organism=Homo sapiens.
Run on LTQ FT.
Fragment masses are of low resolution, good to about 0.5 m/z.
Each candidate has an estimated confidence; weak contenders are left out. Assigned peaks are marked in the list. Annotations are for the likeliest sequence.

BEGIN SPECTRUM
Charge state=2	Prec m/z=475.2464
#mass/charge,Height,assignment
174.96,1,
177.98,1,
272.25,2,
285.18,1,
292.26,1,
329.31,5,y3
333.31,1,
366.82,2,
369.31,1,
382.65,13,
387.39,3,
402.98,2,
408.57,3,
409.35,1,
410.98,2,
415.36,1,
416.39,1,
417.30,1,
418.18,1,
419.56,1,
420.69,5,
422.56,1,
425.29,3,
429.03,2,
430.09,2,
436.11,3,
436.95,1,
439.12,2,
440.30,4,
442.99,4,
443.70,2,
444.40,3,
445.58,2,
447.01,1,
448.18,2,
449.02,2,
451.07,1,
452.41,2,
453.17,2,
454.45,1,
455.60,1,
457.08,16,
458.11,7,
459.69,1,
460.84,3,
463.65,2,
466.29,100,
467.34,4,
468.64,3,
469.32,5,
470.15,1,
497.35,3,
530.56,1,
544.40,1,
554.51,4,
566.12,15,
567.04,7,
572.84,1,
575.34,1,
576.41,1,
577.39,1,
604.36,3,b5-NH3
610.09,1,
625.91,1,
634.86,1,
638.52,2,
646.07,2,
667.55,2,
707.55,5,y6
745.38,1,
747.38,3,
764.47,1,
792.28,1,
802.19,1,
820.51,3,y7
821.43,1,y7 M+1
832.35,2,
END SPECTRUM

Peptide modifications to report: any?
Yes. Modification(s): oxidation on P2.

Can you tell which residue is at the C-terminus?
Arginine [R].

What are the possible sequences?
{"EP[+15.9949]LQHPGR": "95%"}